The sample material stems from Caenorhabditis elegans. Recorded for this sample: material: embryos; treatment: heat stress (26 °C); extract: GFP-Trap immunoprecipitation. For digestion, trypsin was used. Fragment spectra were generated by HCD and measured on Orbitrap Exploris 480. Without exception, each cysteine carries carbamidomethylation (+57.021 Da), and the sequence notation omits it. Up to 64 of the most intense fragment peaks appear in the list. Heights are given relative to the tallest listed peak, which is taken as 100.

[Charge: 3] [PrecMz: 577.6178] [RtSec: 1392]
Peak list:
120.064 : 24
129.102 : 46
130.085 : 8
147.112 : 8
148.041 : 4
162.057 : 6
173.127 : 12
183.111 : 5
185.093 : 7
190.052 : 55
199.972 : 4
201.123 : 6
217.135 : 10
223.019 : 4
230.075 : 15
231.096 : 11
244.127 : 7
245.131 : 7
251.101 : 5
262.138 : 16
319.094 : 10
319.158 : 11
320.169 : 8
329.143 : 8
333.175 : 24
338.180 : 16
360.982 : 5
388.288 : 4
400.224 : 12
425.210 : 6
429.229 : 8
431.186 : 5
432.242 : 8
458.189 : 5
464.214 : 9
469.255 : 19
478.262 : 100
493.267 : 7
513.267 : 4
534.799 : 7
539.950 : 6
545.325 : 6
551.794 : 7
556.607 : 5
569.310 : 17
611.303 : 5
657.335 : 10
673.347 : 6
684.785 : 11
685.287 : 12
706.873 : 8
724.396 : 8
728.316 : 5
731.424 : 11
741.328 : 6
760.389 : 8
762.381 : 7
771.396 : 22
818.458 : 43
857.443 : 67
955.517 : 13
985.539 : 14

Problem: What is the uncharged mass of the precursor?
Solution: The calculation (m/z − 1.00728) × 3 returns 1729.832 Da.

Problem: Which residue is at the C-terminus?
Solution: Arginine, i.e. R.

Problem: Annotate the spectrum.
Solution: 162.057 -> a1, 190.052 -> b1, 319.094 -> b2, 329.143 -> int VDN, 400.224 -> y3, 429.229 -> y8^2, 458.189 -> int EVDN, 493.267 -> y9^2, 657.335 -> y12^2, 706.873 -> y13^2, 760.389 -> y7, 762.381 -> y14-H2O^2, 771.396 -> y14^2, 857.443 -> y8, 985.539 -> y9

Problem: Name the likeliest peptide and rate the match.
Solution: (+42.01)-M(+15.99)EVDNVKPSSSVPQR [almost certain, 99%]

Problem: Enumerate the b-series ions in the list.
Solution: b1 and b2.